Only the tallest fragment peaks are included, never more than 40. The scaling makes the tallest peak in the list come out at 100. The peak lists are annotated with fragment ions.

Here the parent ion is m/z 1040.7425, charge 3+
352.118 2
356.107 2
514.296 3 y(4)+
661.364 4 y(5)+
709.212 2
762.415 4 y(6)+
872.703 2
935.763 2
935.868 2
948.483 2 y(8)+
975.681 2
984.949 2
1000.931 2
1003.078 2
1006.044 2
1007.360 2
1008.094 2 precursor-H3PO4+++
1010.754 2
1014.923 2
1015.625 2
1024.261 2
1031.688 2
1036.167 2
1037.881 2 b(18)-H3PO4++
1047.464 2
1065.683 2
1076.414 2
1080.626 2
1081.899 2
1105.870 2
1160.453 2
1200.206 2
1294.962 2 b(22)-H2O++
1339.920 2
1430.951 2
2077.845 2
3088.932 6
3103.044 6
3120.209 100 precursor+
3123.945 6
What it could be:
* ADDSREEEEENDDDNS[Phospho]LEGETFPLER (tentative, 50%)
* ADDS[Phospho]REEEEENDDDNSLEGETFPLER (doubtful, 10%)
Too few site-determining ions to place the modification firmly.
Neutral mass: 3119.206 Da

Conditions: Sample species: Homo sapiens. Sample conditions: strain: HEK293T; material: cell lysate; extract: TiO2 phosphopeptide enrichment. Protein cleavage by trypsin.